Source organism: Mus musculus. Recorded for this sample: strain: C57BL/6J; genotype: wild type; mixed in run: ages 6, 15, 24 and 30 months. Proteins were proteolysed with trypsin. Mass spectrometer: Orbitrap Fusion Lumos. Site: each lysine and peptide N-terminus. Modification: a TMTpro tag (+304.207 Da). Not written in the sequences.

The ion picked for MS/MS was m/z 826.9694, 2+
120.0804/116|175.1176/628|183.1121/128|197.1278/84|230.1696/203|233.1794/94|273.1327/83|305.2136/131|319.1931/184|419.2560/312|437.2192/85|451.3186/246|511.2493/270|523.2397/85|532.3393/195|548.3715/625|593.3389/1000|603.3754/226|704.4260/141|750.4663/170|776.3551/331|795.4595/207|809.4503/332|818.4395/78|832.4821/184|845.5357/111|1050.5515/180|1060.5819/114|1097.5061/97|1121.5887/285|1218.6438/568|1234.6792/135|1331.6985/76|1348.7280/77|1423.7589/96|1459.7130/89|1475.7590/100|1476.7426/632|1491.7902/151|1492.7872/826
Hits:
#1 NLATQLDSAFIR - 99%
PTMs: only the fixed ones
Elemental formula: C67[13C]7H122N18[15N]2O22
Backbone bonds with an ion: 7 of 11
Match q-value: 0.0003
Protein match: Aldehyde dehydrogenase family 3 member B1 (Aldh3b1, Q80VQ0)
Protein's organism: Mus musculus
Peaks accounted for:
120.0804/116 imm. F|175.1176/628 y1|183.1121/128 unknown|197.1278/84 unknown|230.1696/203 unknown|233.1794/94 unknown|273.1327/83 unknown|305.2136/131 whole tag|319.1931/184 unknown|419.2560/312 b1|437.2192/85 unknown|451.3186/246 unknown|511.2493/270 unknown|523.2397/85 unknown|532.3393/195 b2|548.3715/625 unknown|593.3389/1000 y5|603.3754/226 b3|704.4260/141 b4|750.4663/170 unknown|776.3551/331 unknown|795.4595/207 unknown|809.4503/332 unknown|818.4395/78 unknown|832.4821/184 b5|845.5357/111 unknown|1050.5515/180 y9|1060.5819/114 b7|1097.5061/97 unknown|1121.5887/285 y10|1218.6438/568 unknown|1234.6792/135 y11|1331.6985/76 unknown|1348.7280/77 unknown|1423.7589/96 unknown|1459.7130/89 unknown|1475.7590/100 unknown|1476.7426/632 unknown|1491.7902/151 unknown|1492.7872/826 unknown